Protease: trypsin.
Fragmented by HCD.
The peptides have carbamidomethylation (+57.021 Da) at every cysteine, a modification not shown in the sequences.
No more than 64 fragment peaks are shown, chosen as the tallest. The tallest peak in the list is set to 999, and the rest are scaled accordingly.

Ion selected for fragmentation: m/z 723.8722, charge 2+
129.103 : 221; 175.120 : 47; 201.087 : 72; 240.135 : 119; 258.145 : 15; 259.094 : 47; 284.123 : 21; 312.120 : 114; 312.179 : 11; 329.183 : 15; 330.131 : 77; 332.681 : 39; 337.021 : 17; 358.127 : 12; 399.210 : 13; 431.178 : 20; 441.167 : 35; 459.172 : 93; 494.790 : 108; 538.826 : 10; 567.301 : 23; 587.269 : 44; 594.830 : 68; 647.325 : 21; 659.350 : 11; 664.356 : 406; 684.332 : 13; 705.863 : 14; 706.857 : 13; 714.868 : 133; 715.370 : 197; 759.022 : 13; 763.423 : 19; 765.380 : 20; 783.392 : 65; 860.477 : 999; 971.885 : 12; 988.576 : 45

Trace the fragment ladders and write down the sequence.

Precursor at m/z 723.8722 and 2+, hence neutral mass 1445.730 Da.

From a start of water plus a proton (19.018), the y ions read from the C-terminal end:
y1 175.120: +156.102 = R
y2 312.179: +137.059 = H
y3 399.210: +87.031 = S
y5 567.301: +168.091 = perhaps A + P (order unknown)
y6 664.356: +97.055 = P
y7 763.423: +99.067 = V
y8 860.477: +97.054 = P
y9 988.576: +128.099 = K
Last y ion to whole peptide (MH+): 458.16 = an open gap

b series, N-terminal residue first, counted from a proton (1.007):
b2 259.094: +258.087 = possibly E + E
b3 330.131: +71.037 = A
b4 459.172: +129.041 = E
b5 587.269: +128.097 = K
b7 783.392: +196.123 = perhaps P + V (order unknown)

That gives [258.087]AEKPVP[168.091]SHR; these steps do not settle the rest.

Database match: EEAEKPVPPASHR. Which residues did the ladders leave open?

258.087 = EE (calculated 258.085)
168.091 = PA (calculated 168.090)
Its calculated mass is 1445.726 Da, and the precursor gives 1445.730.

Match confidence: 0.99
Fragment annotation: 175.120: y1, 201.087: int. EA, 240.135: int. EK-H2O, 258.145: int. EK, 259.094: b2, 312.120: b3-H2O, 312.179: y2, 329.183: int. AEK, 330.131: b3, 332.681: y6^2, 399.210: y3, 431.178: a4, 441.167: b4-H2O, 459.172: b4, 494.790: y9^2, 567.301: y5, 587.269: b5, 594.830: y11^2, 647.325: y6-NH3, 659.350: y12^2, 664.356: y6, 714.868: precursor-H2O^2, 715.370: precursor-H2O^2 13C, 763.423: y7, 765.380: b7-H2O, 783.392: b7, 860.477: y8, 988.576: y9